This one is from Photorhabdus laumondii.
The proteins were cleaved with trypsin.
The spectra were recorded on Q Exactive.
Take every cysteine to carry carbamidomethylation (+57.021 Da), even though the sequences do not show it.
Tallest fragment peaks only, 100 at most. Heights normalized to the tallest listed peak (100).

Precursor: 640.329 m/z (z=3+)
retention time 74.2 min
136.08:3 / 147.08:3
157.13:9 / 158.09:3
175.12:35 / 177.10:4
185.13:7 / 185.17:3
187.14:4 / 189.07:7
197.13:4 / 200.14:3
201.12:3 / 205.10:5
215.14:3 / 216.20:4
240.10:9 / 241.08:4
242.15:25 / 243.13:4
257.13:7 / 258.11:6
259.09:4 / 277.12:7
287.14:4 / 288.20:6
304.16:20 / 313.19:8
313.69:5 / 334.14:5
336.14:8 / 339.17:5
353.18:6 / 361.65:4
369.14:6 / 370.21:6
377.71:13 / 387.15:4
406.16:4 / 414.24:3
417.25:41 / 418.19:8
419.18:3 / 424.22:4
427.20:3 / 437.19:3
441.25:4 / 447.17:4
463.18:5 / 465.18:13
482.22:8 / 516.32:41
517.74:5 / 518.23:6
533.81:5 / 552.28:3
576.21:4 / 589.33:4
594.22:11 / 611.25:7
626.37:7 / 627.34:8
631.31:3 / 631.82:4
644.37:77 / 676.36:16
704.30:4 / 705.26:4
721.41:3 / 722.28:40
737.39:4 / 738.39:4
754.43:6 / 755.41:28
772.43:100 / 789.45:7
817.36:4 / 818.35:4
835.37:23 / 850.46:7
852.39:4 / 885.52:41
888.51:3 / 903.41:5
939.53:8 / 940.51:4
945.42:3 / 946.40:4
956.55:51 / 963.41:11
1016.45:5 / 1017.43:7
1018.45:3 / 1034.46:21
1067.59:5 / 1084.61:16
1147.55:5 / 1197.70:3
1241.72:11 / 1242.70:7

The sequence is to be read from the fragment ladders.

The 3+ precursor ion, m/z 640.329, has neutral mass 1917.965 Da.

y series (read from the C-terminus; start 19.018, water plus a proton):
y1 175.12: +156.10 = R
y2 304.16: +129.04 = E
y3 417.25: +113.09 = L/I
y4 516.32: +99.07 = V
y5 644.37: +128.05 = Q
y6 772.43: +128.06 = Q
y7 885.52: +113.09 = L/I
y8 956.55: +71.03 = A
y9 1084.61: +128.06 = Q
y10 1197.70: +113.09 = L/I
From the last y ion up to MH+: 721.27 = a gap that this step does not resolve

Stepping through the b ions from the N-terminus, beginning from a proton (1.007):
b2 189.07: +188.06 = a gap consistent with G + M, or S + T
b3 336.14: +147.07 = F
b4 465.18: +129.04 = E
b5 594.22: +129.04 = E
b6 722.28: +128.06 = Q
b7 835.37: +113.09 = L/I
b9 1034.46: +199.09 = a gap consistent with A + Q
b10 1147.55: +113.09 = L/I

These singly charged ions give only part of the sequence: [188.06 Da]FEEQLQALQQVLER. L is written for L/I.

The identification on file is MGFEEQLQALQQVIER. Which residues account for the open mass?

188.06 Da is MG, whose residues add up to 188.062.
Its calculated mass is 1917.962 Da, and the precursor gives 1917.965.

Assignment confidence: 0.99
Annotation: 157.13 is internal AL-CO, 158.09 is y1-NH3, 175.12 is y1, 177.10 is internal GF-CO, 185.13 is internal AL, 189.07 is b2, 205.10 is internal GF, 215.14 is internal IE-CO, 240.10 is internal EQ-H2O, 241.08 is internal EE-H2O, 242.15 is internal QL, 243.13 is internal IE, 257.13 is internal QQ, 258.11 is internal EQ, 259.09 is internal EE, 277.12 is internal FE, 287.14 is y2-NH3, 304.16 is y2, 313.19 is internal LQA, 313.69 is y5-H2O++, 334.14 is internal GFE, 336.14 is b3, 369.14 is internal EEQ-H2O, 370.21 is internal QLQ, 377.71 is y6-H2O++, 387.15 is internal EEQ, 406.16 is internal FEE, 417.25 is y3, 437.19 is a4, 441.25 is internal QLQA, 447.17 is b4-H2O, 463.18 is internal GFEE, 465.18 is b4, 516.32 is y4, 533.81 is y9-H2O++, 594.22 is b5, 626.37 is y5-H2O, 627.34 is y5-NH3, 644.37 is y5, 705.26 is b6-NH3, 722.28 is b6, 754.43 is y6-H2O, 755.41 is y6-NH3, 772.43 is y6, 817.36 is b7-H2O, 835.37 is b7, 885.52 is y7, 939.53 is y8-NH3, 945.42 is b8-H2O, 946.40 is b8-NH3, 956.55 is y8, 1016.45 is b9-H2O, 1034.46 is b9, 1067.59 is y9-NH3, 1084.61 is y9, 1147.55 is b10, 1197.70 is y10